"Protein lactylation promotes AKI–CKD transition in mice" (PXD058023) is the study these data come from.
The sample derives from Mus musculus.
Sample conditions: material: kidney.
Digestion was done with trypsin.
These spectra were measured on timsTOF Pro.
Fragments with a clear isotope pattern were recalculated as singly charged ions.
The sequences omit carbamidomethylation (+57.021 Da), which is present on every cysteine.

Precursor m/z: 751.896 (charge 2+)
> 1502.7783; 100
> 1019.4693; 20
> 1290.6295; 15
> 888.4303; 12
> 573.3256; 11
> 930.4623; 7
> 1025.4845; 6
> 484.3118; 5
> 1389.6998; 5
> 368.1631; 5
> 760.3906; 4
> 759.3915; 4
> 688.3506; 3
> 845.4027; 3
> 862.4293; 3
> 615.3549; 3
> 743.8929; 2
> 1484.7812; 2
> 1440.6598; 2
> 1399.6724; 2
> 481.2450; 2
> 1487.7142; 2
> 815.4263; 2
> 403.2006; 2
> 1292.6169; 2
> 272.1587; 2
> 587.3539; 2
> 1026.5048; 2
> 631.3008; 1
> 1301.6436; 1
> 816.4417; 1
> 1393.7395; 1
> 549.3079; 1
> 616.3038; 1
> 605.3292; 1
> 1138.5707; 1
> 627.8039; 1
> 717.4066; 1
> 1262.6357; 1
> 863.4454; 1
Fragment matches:
573.3256  y5+
688.3506  y6+
759.3915  y7+
888.4303  y8+
1019.4693  y9+
1290.6295  y11+
1389.6998  y12+
484.3118  b4+
615.3549  b5+
815.4263  b7+
930.4623  b8+
1502.7783  precursor+
403.2006  internal-GK(+86.04)M
Interpretation: IVGK(+86.04)MEADPELSK
Match confidence: probable, 90%
Could also be: none found
Monoisotopic mass: 1501.7698 Da; Matched intensity: 77%; Source protein: U5 small nuclear ribonucleoprotein 200 kDa helicase (Snrnp200, Q6P4T2); Protein's organism: Mus musculus; Precursor neutral mass: 1501.777 Da; Residues whose order the peaks leave open: G3-K4, P9-K13